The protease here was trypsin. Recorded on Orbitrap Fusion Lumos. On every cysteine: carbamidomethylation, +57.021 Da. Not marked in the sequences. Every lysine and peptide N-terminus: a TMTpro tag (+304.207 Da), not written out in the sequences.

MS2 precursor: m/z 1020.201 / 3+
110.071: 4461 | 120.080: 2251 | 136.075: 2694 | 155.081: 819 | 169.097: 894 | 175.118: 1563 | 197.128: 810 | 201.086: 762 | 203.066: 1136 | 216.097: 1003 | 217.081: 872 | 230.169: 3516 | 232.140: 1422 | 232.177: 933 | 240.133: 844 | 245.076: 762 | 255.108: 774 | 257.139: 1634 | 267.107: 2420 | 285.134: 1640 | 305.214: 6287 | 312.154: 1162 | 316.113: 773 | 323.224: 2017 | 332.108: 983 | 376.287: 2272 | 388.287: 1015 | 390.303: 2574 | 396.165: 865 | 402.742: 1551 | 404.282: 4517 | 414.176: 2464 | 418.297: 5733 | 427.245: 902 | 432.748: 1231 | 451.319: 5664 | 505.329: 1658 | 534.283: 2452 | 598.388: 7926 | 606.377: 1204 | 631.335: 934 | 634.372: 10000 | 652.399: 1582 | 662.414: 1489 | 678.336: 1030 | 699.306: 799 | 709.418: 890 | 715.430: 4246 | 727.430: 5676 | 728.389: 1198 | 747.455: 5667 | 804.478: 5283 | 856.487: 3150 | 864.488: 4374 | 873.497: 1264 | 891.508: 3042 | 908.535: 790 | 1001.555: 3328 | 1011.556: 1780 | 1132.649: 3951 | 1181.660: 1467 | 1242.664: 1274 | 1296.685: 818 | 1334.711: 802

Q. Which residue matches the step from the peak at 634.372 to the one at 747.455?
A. The difference is 113.083, which corresponds to leucine or isoleucine (L/I), residue mass 113.084.

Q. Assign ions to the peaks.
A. 451.319: y1 | 598.388: y2 | 727.430: y3 | 864.488: y4 | 432.748: y4++ | 1011.556: y5 | 1181.660: y7 | 1296.685: y8 | 418.297: b1 | 505.329: b2 | 634.372: b3 | 747.455: b4 | 804.478: b5 | 891.508: b6 | 1132.649: b8 | 1334.711: b10 | 709.418: y3-H2O | 873.497: b6-H2O | 1001.555: b7-H2O | 390.303: a1 | 606.377: a3 | 201.086: int. EA | 203.066: int. SD | 216.097: int. SQ | 217.081: int. SE | 245.076: int. DE | 257.139: int. FH-CO | 267.107: int. HE | 285.134: int. FH | 316.113: int. DEA | 332.108: int. SDE | 396.165: int. FHE-H2O | 414.176: int. FHE | 110.071: imm. H | 120.080: imm. F | 305.214: cleaved tag

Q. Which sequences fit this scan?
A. ISELGSQLSDEAVEDGLFHEFK
Assignment confidence: 99%

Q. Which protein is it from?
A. RNA-binding protein 15 (Rbm15, Q0VBL3), residues 173 to 194.

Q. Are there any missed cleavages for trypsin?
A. None were missed.

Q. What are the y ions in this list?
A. y1, y2, y3, y4, y5, y7 and y8.

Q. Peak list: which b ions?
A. b1, b2, b3, b4, b5, b6, b8 and b10.